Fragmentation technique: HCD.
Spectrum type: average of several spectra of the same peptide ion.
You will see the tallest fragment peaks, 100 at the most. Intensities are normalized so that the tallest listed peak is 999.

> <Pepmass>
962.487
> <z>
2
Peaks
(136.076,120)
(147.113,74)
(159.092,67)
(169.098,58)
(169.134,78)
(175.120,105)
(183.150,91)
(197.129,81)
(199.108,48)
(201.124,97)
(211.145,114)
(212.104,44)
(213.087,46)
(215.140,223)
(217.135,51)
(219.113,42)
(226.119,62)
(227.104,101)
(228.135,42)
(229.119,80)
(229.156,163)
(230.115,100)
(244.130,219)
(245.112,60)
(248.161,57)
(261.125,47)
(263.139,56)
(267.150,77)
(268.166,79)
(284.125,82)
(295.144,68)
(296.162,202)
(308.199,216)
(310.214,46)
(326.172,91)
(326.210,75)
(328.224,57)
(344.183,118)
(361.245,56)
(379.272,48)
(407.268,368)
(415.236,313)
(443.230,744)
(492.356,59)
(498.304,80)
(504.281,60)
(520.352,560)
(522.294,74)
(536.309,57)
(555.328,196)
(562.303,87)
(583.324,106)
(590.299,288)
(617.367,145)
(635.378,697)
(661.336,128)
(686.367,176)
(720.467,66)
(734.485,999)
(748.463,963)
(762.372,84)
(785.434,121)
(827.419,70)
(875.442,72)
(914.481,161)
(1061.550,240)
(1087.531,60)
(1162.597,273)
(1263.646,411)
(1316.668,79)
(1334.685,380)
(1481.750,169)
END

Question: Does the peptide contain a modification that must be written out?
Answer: Yes, this peptide has cyclisation to pyroglutamate on Q1.

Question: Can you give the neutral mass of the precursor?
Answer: Taking the proton mass 1.00728 off the m/z and then multiplying by 2 gives 1922.959 Da.

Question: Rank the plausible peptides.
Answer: Q[-17.0265]ALFFATTFEVMGHLTK
P(correct): 99%

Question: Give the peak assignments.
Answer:
y1 147.11
y2 248.16
y3 361.25
y4 498.30
y5 555.33
y6 686.37
y7 785.43
y8 914.48
y9 1061.55
y10 1162.60
y11 1263.65
y12 1334.69
y13 1481.75
b3 296.16
b4 443.23
b5 590.30
b6 661.34
y12-H2O 1316.67
a3 268.17
a4 415.24
a5 562.30

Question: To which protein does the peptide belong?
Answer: Co-chaperone protein DjlA (djlA, P31680), residues 51 to 67.